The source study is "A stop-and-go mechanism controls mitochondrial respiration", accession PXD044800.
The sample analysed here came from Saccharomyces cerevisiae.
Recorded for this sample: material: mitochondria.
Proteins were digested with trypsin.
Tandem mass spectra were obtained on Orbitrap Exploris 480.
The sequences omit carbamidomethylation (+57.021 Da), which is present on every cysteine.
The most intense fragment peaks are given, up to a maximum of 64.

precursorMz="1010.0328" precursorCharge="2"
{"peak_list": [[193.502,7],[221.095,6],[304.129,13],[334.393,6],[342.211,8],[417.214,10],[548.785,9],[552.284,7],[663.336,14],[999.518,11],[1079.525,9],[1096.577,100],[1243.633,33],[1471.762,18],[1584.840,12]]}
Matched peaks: [(999.518, "y10"), (1096.577, "y11"), (548.785, "y11++"), (1243.633, "y12"), (1471.762, "y14"), (1584.840, "y15"), (221.095, "b2"), (663.336, "b6"), (304.129, "b3-H2O"), (417.214, "b4-H2O")]
Sequence: YGTIIDIFPPTAANNNVAK, 90%
Elemental formula: C92H143N23O28; Monoisotopic mass: 2018.0473 Da; Error: +1.9 ppm; Taxon: Saccharomyces cerevisiae; Precursor neutral mass: 2018.051 Da; Stretches of unproven order: Y1-G2, T3-I4, P10-K19